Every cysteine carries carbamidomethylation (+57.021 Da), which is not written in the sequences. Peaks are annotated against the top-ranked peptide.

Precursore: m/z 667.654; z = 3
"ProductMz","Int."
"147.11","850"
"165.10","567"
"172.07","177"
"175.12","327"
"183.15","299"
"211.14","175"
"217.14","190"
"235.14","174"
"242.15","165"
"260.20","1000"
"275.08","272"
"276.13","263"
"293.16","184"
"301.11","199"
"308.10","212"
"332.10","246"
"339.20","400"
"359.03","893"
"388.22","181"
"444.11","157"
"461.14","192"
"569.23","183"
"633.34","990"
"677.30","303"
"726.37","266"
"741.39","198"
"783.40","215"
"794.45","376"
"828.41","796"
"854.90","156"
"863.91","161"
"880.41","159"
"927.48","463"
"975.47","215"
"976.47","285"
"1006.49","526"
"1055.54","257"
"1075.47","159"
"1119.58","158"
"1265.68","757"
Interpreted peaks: y1 (147.11), y2 (260.20), y6 (741.39), y7 (828.41), y8 (927.48), y9 (1055.54), y11 (1265.68), y11^2 (633.34), y13^2 (726.37), y14^2 (783.40), b3 (276.13), y15-NH3^2 (854.90), int NG (172.07), int PL-CO (183.15), int PL (211.14), int LQ (242.15), int CN (275.08), int NGE (301.11), int FC (308.10), int CNG (332.10), int PLQ (339.20), int CNGE (461.14)
Interpretation: GAFCNGEPLQVSHQTDIK
ID confidence: 99%
Chemical formula: C85H133N25O29S
Monoisotopic mass: 1999.9422 Da
Matched intensity: 62%
Taxon: Sparus aurata
Measured neutral mass: 1999.940 Da
Stretches of unproven order: G1-F3, G6-E7, P8-L9, H13-D16

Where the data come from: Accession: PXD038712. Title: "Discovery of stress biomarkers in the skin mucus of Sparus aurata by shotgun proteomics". The sample originates from Sparus aurata. Recorded for this sample: material: skin mucus; treatment: hypoxia. Protease used: trypsin. What were the spectra measured on? Q Exactive.